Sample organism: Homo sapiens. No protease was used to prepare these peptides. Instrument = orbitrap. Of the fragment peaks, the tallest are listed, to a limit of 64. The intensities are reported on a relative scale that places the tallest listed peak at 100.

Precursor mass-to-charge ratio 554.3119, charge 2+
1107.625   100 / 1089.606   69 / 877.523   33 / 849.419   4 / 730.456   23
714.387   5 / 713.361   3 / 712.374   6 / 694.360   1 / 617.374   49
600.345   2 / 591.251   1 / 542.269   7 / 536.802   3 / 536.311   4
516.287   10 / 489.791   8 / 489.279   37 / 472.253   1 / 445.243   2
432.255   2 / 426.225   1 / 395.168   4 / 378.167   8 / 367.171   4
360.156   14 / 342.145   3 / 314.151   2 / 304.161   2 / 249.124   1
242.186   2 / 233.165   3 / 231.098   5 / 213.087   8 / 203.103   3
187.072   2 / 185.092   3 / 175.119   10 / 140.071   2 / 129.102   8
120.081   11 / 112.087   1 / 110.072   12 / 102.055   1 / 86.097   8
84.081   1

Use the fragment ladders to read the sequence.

From precursor m/z 554.3119 and charge 2+, the neutral mass comes to 1106.609 Da.

y series, C-terminal residue first, counted from water plus a proton (19.018):
y1 175.119: +156.101 = R
y2 304.161: +129.042 = E
y3 432.255: +128.094 = K
y4 489.279: +57.024 = G
y5 617.374: +128.095 = K
y6 730.456: +113.082 = L/I
y7 877.523: +147.067 = F
Remainder from the last y ion to MH+: 230.09 = maybe E + T, or M + V; order not shown

b ions, from the N-terminus, starting at a proton (1.007):
b2 231.098: +230.091 = maybe E + T, or M + V; order not shown
b3 378.167: +147.069 = F

These singly charged ions give only part of the sequence: <230.091>FLKGKER. L stands for leucine or isoleucine, which have the same mass.

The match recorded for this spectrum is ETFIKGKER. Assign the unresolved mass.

230.091 Da is ET, whose residues add up to 230.090.
Its calculated mass is 1106.608 Da, and the precursor gives 1106.609.

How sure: 0.99
What each peak is: {"K-NH3 immonium": 84.081, "L/I immonium": 86.097, "a1+": 102.055, "R-NH3 immonium": 112.087, "F immonium": 120.081, "y1+": 175.119, "a2+": 203.103, "b2-H2O+": 213.087, "b2+": 231.098, "internal-IK": 242.186, "internal-TF": 249.124, "y2+": 304.161, "b3-H2O+": 360.156, "b3+": 378.167, "y3+": 432.255, "y4-NH3+": 472.253, "y4+": 489.279, "y8++": 489.791, "y5-NH3+": 600.345, "y5+": 617.374, "y6+": 730.456, "y7+": 877.523}